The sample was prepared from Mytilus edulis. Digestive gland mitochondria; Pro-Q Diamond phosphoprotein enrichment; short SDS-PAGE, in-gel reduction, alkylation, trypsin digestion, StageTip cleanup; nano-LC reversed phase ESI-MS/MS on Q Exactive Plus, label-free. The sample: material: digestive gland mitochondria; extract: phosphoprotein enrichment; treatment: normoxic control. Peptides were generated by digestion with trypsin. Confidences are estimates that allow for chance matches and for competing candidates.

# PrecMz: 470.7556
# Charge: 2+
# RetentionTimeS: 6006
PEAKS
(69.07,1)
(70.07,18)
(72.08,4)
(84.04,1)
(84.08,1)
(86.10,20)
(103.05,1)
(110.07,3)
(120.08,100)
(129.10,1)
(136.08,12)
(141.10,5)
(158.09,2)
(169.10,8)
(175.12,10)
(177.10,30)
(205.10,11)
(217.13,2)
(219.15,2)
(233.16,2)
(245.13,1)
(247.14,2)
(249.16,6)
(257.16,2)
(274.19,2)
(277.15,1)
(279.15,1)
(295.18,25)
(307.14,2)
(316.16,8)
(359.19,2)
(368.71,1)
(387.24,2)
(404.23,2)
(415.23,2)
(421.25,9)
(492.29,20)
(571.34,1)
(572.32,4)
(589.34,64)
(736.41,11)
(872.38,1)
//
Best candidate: GFFPAFVR, high
Monoisotopic mass: 939.4967 Da
Precursor error: -0.0 ppm
Share of listed intensity explained: 85%
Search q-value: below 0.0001
Protein: Protein HID1,Mitochondrial dicarboxylate carrier,Mitochondrial dicarboxylate transporter (MEDL_43904, A0A8S3TBQ1)
Measured neutral mass: 939.497 Da
Fragment annotation: 70.07 (imm. P); 72.08 (imm. V); 120.08 (imm. F); 141.10 (PA-CO internal); 158.09 (y1-NH3); 169.10 (PA internal); 175.12 (y1); 177.10 (a2); 205.10 (b2); 217.13 (FP-CO internal); 219.15 (FV-CO internal); 245.13 (FP internal); 247.14 (FV internal); 257.16 (y2-NH3); 274.19 (y2); 295.18 (y5(2+)); 316.16 (FPA internal); 368.71 (y6(2+)); 404.23 (y3-NH3); 415.23 (PAFV internal); 421.25 (y3); 492.29 (y4); 572.32 (y5-NH3); 589.34 (y5); 736.41 (y6)